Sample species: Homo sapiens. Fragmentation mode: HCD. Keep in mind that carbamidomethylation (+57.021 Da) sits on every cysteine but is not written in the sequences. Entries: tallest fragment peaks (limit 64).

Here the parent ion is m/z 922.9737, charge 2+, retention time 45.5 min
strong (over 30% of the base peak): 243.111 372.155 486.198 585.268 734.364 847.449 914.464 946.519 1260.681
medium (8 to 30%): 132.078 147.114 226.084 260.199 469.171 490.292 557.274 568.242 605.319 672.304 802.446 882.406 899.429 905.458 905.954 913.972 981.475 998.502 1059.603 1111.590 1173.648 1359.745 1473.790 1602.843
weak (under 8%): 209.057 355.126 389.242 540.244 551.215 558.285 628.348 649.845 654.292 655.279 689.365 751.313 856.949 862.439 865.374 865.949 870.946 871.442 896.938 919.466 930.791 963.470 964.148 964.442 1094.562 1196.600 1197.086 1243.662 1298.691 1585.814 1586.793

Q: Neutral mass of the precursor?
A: A neutral mass of 1843.933 Da follows from (m/z − 1.00728) × 2.

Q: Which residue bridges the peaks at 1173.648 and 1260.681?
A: A residue mass of 87.032, that of serine (S), matches the observed gap of 87.033.

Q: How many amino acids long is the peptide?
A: 16 residues long.

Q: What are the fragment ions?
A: {"y1": 147.114, "y2": 260.199, "y3": 389.242, "y4": 490.292, "y5": 605.319, "y6": 734.364, "y7": 847.449, "y8": 946.519, "y9": 1059.603, "y10": 1173.648, "y11": 1260.681, "y12": 1359.745, "y13": 1473.790, "y14": 1602.843, "y15++": 865.949, "b2": 243.111, "b3": 372.155, "b4": 486.198, "b5": 585.268, "b6": 672.304, "b8": 899.429, "b9": 998.502, "b10": 1111.590, "y11-NH3": 1243.662, "y14-NH3": 1585.814, "y15-H2O++": 856.949, "b2-NH3": 226.084, "b3-NH3": 355.126, "b4-NH3": 469.171, "b5-NH3": 568.242, "b6-H2O": 654.292, "b6-NH3": 655.279, "b8-NH3": 882.406, "b9-NH3": 981.475, "b10-NH3": 1094.562, "a5": 557.274, "p-H2O++": 913.972, "p-NH3++": 914.464}

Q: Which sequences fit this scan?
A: NQENVSNLVIEDTELK
Assignment confidence: confident, 99%
Other candidates: none in contention

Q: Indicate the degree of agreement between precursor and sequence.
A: The calculated m/z comes out at 922.9654, for an error of +8.9 ppm.

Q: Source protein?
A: Adenylyl cyclase-associated protein 1 (CAP1, Q01518), residues 333 to 348.

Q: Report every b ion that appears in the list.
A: b2, b3, b4, b5, b6, b8, b9 and b10.